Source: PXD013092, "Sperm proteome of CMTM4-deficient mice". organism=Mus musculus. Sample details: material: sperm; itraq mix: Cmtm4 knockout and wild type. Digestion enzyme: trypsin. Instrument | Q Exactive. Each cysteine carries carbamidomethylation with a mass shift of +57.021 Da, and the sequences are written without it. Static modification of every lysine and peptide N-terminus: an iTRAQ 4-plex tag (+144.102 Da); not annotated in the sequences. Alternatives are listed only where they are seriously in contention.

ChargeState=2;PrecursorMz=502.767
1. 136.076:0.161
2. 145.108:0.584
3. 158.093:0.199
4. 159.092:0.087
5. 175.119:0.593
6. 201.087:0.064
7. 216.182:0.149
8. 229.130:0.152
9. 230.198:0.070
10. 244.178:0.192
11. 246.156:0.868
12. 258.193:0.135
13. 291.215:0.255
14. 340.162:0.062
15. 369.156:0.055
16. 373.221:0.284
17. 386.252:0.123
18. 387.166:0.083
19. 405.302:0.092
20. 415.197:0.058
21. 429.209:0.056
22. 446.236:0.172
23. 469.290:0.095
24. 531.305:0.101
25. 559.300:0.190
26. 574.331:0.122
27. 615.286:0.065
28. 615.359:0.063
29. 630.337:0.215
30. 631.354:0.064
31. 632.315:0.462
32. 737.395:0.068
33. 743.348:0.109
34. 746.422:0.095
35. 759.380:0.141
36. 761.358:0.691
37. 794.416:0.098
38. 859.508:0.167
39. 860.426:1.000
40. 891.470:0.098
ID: VEWAEAR [99%]
Elemental formula: C42[13C]3H69N12[15N]O13; Calculated monoisotopic mass: 1003.5209 Da; Share of listed intensity explained: 66%; Bond coverage: 6 of 6; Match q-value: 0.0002; From protein: Carnitine O-palmitoyltransferase 1, muscle isoform (Cpt1b, Q924X2); Neutral mass: 1003.519 Da; Order not fixed by the main ion series: none
Annotation:
246.156 → y2
761.358 → y6
175.119 → y1
145.108 → whole tag
632.315 → y5
373.221 → b2
630.337 → b4
158.093 → y1-17
244.178 → b1
559.300 → b3
446.236 → y4
229.130 → y2-17
216.182 → a1
759.380 → b5
743.348 → y6-18
531.305 → a3
159.092 → Imm-W
387.166 → EWA internal
615.286 → y5-17
201.087 → AE internal
429.209 → y4-17
369.156 → EWA-18 internal